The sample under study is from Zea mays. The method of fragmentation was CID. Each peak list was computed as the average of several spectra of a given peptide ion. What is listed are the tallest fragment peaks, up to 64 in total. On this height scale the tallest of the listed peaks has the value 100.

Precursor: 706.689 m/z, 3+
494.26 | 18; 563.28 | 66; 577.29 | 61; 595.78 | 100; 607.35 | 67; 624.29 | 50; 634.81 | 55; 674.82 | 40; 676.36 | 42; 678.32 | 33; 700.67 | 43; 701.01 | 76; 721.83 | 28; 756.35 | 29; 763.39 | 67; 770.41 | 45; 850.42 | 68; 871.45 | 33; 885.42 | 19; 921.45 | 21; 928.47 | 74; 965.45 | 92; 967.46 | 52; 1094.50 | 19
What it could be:
#1 KIDHIYTGPQDSSIVDAMK (confidence 0.99)
Modifications: none | Molecular formula: C92H148N24O31S | Theoretical neutral mass: 2117.0463 Da | Matched intensity: 92% | Cleavages seen: 11 of 18 | Residues whose order the peaks leave open: K1-H4, P9-Q10, V15-D16, A17-K19
What each peak is:
494.26 | 18 "b4"; 563.28 | 66 "y5"; 577.29 | 61 "b10++"; 595.78 | 100 "y11++"; 607.35 | 67 "b5"; 624.29 | 50 "y12++"; 634.81 | 55 "b11++"; 674.82 | 40 "y13++"; 676.36 | 42 "y6"; 678.32 | 33 "b12++"; 700.67 | 43 "precursor-H2O+++"; 701.01 | 76 "precursor-NH3+++"; 721.83 | 28 "b13++"; 756.35 | 29 "y14++"; 763.39 | 67 "y7"; 770.41 | 45 "b6"; 850.42 | 68 "y8"; 871.45 | 33 "b7"; 885.42 | 19 "b16++"; 921.45 | 21 "?"; 928.47 | 74 "b8"; 965.45 | 92 "y9"; 967.46 | 52 "?"; 1094.50 | 19 "?"